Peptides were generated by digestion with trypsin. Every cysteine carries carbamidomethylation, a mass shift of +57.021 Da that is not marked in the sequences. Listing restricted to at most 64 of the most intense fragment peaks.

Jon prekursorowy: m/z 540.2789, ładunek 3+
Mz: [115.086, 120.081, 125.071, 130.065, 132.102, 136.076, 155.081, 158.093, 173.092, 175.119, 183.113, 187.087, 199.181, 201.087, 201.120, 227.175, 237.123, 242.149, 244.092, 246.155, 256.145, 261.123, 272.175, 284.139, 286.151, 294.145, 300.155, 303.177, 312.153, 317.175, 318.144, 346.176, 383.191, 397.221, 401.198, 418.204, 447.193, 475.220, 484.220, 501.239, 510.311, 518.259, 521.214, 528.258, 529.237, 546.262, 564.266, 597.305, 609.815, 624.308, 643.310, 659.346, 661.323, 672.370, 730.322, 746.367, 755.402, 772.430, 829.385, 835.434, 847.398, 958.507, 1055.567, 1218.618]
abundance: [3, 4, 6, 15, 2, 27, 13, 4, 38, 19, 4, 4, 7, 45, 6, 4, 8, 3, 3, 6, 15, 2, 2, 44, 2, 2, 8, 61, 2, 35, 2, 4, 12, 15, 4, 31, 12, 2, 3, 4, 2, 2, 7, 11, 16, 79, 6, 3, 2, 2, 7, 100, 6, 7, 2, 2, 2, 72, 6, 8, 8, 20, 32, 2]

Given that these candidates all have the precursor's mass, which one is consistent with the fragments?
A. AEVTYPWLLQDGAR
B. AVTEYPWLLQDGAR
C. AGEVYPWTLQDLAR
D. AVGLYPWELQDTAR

Best fit: A

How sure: almost certain
Annotation: 136.076 (imm. Y), 158.093 (y1-NH3), 173.092 (a2), 175.119 (y1), 199.181 (internal-LL-CO), 201.087 (b2), 227.175 (internal-LL), 242.149 (internal-LQ), 244.092 (internal-QD), 246.155 (y2), 256.145 (internal-PW-CO), 261.123 (internal-YP), 284.139 (internal-PW), 286.151 (y3-NH3), 300.155 (b3), 303.177 (y3), 383.191 (b4-H2O), 397.221 (internal-PWL), 401.198 (b4), 418.204 (y4), 529.237 (y5-NH3), 546.262 (y5), 564.266 (b5), 609.815 (y10 2+), 643.310 (b6-H2O), 659.346 (y6), 661.323 (b6), 755.402 (y7-NH3), 772.430 (y7), 829.385 (b7-H2O), 847.398 (b7), 958.507 (y8), 1055.567 (y9), 1218.618 (y10)